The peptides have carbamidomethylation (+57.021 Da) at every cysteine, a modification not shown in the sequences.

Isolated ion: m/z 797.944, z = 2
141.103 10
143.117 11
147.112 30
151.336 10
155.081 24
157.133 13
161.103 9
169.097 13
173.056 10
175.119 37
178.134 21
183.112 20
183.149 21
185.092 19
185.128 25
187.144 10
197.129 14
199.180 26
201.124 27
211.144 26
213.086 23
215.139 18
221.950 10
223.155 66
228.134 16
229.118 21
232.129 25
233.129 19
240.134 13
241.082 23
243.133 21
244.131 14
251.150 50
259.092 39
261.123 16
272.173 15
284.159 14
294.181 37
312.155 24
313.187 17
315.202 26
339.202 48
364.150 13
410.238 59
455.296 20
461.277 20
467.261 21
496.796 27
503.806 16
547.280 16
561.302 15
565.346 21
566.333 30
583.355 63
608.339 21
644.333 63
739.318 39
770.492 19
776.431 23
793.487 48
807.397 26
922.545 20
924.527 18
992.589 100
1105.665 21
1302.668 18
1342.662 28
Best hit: KLNVQPIQAIEEVN
P(correct): 99%
Runners-up: n/a
Calculated monoisotopic mass: 1593.8726 Da
Matched intensity: 31%
Cleavages seen: 7 of 13
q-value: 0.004
Protein: Nascent polypeptide-associated complex subunit beta (MMYC01_203961, A0A175W7H7)
Taxon: Madurella mycetomatis
Observed mass: 1593.873 Da
Residues whose order the peaks leave open: K1-V4, P6-I7, V13-N14
Matched peaks: 232.129 [y(2)+] | 313.187 [int. IQA] | 339.202 [b(3)-NH3+] | 410.238 [int. PIQA] | 455.296 [b(4)+] | 461.277 [b(8)++] | 467.261 [int. QPIQ] | 496.796 [b(9)++] | 565.346 [b(5)-H2O+] | 566.333 [b(5)-NH3+] | 583.355 [b(5)+] | 793.487 [b(7)+] | 992.589 [b(9)+] | 1105.665 [b(10)+]

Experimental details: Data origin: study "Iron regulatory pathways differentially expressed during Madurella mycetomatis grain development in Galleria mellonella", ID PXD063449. This sample is of Madurella mycetomatis origin. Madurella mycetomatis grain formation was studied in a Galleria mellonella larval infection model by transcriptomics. The sample: strain: MM55; material: mycelia; treatment: iron limitation; time: 7 days; medium: iron-deplete yeast nitrogen base with glucose and glutamine, pH 6.5; extract: SDS lysate, FASP tryptic digest. Proteins were digested with trypsin. Instrument = Q Exactive; fragmentation = HCD.